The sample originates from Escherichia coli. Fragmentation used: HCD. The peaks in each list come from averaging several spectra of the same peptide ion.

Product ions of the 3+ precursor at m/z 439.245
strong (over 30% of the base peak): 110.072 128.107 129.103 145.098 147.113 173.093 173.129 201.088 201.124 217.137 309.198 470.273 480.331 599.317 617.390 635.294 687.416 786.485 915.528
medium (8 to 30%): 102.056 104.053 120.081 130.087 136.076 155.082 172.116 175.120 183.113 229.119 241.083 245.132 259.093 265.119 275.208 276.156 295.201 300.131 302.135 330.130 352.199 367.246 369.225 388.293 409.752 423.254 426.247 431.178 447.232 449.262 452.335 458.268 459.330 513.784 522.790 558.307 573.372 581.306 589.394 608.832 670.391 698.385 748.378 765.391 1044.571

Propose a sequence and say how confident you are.
VTAEEVNNALKK - near certain

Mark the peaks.
| m/z | ion |
|---|---|
| 102.056 | imm. E |
| 129.103 | y1-H2O |
| 130.087 | y1-NH3 |
| 147.113 | y1 |
| 173.129 | a2 |
| 183.113 | b2-H2O |
| 201.124 | b2 |
| 275.208 | y2 |
| 300.131 | internal NNA |
| 302.135 | internal TAE |
| 330.130 | internal AEE |
| 388.293 | y3 |
| 431.178 | internal TAEE |
| 449.262 | y8-H2O++ |
| 458.268 | y8++ |
| 459.330 | y4 |
| 513.784 | y9-H2O++ |
| 522.790 | y9++ |
| 558.307 | y10++ |
| 573.372 | y5 |
| 608.832 | y11++ |
| 670.391 | y6-NH3 |
| 687.416 | y6 |
| 786.485 | y7 |
| 915.528 | y8 |
| 1044.571 | y9 |

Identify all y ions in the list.
y1, y2, y3, y4, y5, y6, y7, y8, y9, y10 and y11.

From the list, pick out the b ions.
b2.